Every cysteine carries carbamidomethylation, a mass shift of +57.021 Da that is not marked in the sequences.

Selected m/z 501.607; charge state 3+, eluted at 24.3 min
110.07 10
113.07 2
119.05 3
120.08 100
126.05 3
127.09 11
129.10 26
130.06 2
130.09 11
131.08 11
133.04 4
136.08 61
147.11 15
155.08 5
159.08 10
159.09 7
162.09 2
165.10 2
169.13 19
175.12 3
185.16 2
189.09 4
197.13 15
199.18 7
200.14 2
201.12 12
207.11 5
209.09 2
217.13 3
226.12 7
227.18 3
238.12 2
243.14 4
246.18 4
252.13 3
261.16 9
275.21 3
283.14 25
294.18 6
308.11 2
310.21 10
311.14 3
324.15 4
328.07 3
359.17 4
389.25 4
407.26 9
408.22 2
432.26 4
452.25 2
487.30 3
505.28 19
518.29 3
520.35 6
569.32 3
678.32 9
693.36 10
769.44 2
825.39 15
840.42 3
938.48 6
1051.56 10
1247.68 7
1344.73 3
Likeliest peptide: TGPPVLIFCENKK 99%
Calculated mass: 1501.7963 Da
Share of listed intensity explained: 48%
Bonds covered: 10 of 12
From protein: RNA helicase (PF3D7_0527900, A0A5K1K8X8)
Location: 467-479
Neutral mass: 1501.799 Da
Order taken from the database: T1-G2, P4-V5
Peaks accounted for: 120.08 (imm(F)), 129.10 (y1-H2O+), 147.11 (y1+), 825.39 (y6+), 131.08 (a2+), 130.09 (y1-NH3+), 310.21 (int(PVL)), 1051.56 (y8+), 159.08 (b2+), 407.26 (int(PPVL)), 678.32 (y5+), 1247.68 (y10+), 520.35 (int(PPVLI)), 938.48 (y7+), 294.18 (int(PPV)), 389.25 (y3+), 133.04 (imm(C(cam))), 1344.73 (y11+), 518.29 (y4+), 275.21 (y2+), 252.13 (int(GPP)), 238.12 (b3-H2O+), 452.25 (b5+)
Probable second peptide in the scan: YFSTPFNK [z=2] - 261.16 (y2+), 311.14 (b2+), 408.22 (y3+), 505.28 (y4+), 693.36 (y6+), 840.42 (y7+)

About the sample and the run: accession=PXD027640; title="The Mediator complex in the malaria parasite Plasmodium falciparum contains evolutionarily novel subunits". The sample was taken from Plasmodium falciparum 3D7. Recorded for this sample: strain: 3D7; genotype: PfMed31 HA-tagged; treatment: bait: PfMed31-HA. For digestion, trypsin was used. The measurements were made on Q Exactive.